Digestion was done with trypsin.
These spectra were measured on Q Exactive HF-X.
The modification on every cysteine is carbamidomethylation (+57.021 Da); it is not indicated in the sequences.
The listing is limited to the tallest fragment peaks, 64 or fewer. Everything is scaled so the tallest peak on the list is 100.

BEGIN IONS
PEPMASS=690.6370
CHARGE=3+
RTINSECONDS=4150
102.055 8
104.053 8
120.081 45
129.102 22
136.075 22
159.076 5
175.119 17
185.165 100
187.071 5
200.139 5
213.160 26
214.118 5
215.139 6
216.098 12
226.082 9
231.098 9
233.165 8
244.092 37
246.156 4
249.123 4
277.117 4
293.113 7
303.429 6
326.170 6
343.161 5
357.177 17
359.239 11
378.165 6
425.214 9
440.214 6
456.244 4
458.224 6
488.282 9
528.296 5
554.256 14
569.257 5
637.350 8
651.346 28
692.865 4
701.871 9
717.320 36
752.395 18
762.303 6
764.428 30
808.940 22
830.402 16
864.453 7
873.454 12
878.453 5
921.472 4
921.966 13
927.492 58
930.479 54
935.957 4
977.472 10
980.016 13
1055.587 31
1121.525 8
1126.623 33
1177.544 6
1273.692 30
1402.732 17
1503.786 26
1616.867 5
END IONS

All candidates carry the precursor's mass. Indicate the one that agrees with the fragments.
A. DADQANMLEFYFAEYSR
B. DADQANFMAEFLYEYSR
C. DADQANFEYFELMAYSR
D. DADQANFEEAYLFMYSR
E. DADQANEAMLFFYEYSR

Candidate B: DADQANFMAEFLYEYSR.

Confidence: very strong
Peak labels: 102.055 Imm-E, 104.053 Imm-M, 120.081 Imm-F, 136.075 Imm-Y, 159.076 a2, 175.119 y1, 187.071 b2, 425.214 y3, 554.256 y4, 569.257 int. LYEY, 717.320 y5, 762.303 b7, 830.402 y6, 977.472 y7, 1177.544 y9